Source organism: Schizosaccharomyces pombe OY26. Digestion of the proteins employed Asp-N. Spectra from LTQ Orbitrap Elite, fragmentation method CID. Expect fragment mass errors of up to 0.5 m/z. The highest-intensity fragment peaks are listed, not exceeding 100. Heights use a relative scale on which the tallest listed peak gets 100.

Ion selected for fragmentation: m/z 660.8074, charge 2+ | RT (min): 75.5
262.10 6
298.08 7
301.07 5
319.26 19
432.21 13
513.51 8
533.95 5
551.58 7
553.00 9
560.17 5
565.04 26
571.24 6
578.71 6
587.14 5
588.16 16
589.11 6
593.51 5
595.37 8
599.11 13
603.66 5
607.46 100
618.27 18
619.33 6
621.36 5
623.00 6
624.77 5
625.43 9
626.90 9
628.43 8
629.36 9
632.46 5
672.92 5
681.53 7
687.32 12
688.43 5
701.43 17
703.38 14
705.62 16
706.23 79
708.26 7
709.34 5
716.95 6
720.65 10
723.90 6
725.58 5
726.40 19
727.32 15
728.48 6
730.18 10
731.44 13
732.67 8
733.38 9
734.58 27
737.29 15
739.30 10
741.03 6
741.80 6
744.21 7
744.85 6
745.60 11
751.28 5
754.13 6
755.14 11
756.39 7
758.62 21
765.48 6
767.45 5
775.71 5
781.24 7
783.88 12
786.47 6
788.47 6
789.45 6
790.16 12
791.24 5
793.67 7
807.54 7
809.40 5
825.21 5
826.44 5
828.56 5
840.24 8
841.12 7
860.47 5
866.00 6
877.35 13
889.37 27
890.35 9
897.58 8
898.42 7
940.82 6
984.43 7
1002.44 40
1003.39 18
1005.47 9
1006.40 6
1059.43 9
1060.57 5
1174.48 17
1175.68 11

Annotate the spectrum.
262.10 y(2)+ +DQ, 432.21 y(4)+ +LG, 618.27 y(5)+ +W, 733.38 y(6)+ +D, 877.35 y(8)+ +GS, 1005.47 y(9)+ +K, 553.00 y(10)++ +V, 703.38 b(7)+, 889.37 b(8)+ +W, 1002.44 b(9)+ +L, 1059.43 b(10)+ +G, 1174.48 b(11)+ +D, 301.07 y(3)-H2O+, 298.08 b(3)-H2O+, 571.24 b(6)-NH3+, 984.43 b(9)-H2O+, 619.33 y(5)+ iso1, 890.35 b(8)+ iso1, 1003.39 b(9)+ iso1, 1006.40 y(9)+ iso1, 1060.57 b(10)+ iso1, 1175.68 b(11)+ iso1

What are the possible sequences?
DTVKGSDWLGDQ (prob. 99%)

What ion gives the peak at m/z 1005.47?
The signal at m/z 1005.47 corresponds to y(9)+, namely the last 9 residues (KGSDWLGDQ), charge 1+.

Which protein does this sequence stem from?
Probable succinate dehydrogenase [ubiquinone] flavoprotein subunit, mitochondrial (sdh1, Q9UTJ7), residues 118 to 129.

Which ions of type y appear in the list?
y2, y4, y5, y6, y8, y9 and y10.

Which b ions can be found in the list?
b7, b8, b9, b10 and b11.